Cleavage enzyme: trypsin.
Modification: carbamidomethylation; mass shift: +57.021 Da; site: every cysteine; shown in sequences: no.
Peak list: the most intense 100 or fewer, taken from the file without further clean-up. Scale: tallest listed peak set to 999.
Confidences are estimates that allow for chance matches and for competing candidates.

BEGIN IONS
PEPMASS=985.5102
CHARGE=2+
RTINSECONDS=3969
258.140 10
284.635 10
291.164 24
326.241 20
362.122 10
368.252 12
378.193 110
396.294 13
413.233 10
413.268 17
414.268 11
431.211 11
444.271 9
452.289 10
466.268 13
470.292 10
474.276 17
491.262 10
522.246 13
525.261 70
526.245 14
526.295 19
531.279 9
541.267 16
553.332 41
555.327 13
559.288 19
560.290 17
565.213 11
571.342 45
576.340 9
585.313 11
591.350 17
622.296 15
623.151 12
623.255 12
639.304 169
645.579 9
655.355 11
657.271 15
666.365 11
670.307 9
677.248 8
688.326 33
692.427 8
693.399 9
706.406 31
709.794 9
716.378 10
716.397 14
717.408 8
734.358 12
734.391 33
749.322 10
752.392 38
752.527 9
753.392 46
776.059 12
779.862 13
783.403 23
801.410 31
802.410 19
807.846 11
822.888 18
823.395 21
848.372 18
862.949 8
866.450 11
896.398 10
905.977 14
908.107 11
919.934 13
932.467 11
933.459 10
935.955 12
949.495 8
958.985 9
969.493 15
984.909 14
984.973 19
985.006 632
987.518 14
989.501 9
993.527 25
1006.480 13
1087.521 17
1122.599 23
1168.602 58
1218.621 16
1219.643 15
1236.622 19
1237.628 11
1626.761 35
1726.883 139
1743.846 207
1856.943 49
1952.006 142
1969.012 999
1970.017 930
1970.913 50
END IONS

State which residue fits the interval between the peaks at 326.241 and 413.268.
The match is serine (S): gap 87.027, residue mass 87.032.

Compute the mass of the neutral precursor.
Multiplying (m/z − 1.00728) by 2 gives a neutral mass of 1969.006 Da.

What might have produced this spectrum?
LLVSGTYDQQILNFSSGK
How sure: confident
Not ruled out: nothing close

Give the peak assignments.
291.164 is y3+; 378.193 is y4+; 525.261 is y5+; 639.304 is y6+; 752.392 is y7+; 993.527 is y9+; 1236.622 is y11+; 822.888 is y15++; 1743.846 is y16+; 1856.943 is y17+; 326.241 is b3+; 413.268 is b4+; 470.292 is b5+; 571.342 is b6+; 1218.621 is b11+; 734.391 is y7-H2O+; 1626.761 is y15-H2O+; 452.289 is b5-H2O+; 553.332 is b6-H2O+; 716.397 is b7-H2O+; 1087.521 is b10-H2O+; 1970.017 is p+; 823.395 is y15++ 13C; 1237.628 is y11+ 13C

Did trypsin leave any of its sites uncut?
The peptide contains none.

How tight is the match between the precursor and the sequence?
-5.0 ppm, based on a calculated m/z of 985.5151.

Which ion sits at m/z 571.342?
m/z 571.342 = b6+; the first 6 residues (LLVSGT), charge 1+.